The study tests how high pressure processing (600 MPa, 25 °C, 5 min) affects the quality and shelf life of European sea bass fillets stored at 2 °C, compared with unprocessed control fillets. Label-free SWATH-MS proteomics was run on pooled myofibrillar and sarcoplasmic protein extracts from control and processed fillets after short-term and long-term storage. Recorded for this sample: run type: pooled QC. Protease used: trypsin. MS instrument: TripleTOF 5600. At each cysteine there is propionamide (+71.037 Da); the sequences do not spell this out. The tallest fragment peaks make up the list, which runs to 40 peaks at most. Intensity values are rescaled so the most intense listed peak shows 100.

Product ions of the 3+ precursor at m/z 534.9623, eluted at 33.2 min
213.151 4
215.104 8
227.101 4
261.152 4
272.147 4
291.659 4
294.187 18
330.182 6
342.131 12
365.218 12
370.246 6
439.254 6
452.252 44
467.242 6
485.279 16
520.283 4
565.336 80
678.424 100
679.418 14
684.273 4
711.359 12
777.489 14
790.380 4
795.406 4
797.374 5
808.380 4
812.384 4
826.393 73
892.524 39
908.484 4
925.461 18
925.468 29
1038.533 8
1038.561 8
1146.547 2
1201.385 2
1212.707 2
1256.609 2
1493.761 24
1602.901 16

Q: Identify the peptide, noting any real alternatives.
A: LKGADPEDVILSAFK
Probability correct: 99%

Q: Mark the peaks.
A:
* 215.104 = DV internal
* 294.187 = y2
* 342.131 = DPE internal
* 365.218 = y3
* 370.246 = b4
* 452.252 = y4
* 485.279 = b5
* 565.336 = y5
* 678.424 = y6
* 711.359 = b7
* 777.489 = y7
* 808.380 = b8-H2O
* 826.393 = b8
* 892.524 = y8
* 925.461 = b9
* 1038.533 = b10